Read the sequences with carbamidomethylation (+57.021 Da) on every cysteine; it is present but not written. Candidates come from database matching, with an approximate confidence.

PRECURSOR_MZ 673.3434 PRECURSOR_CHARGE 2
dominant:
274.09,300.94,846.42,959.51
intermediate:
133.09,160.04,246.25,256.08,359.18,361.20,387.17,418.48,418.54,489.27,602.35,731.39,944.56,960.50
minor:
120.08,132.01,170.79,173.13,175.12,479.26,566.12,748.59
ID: [+27.9949]-MNIIDELQWR [90%]
Modifications: formylation on the N-terminus | Precursor error: +16.8 ppm | Bond coverage: 9 of 9 | Source protein: Tyrosine--tRNA ligase (tyrS, A0A2R8A3N8) | Residues: 1-10 | Measured neutral mass: 1344.672 Da | Stretches of unproven order: none
Annotation:
160.04 b1
175.12 y1
256.08 b2-18
274.09 b2
359.18 a3
361.20 y2
387.17 b3
489.27 y3
602.35 y4
731.39 y5
846.42 y6
959.51 y7

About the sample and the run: Enzyme: trypsin. These are HCD spectra acquired on Q Exactive HF-X.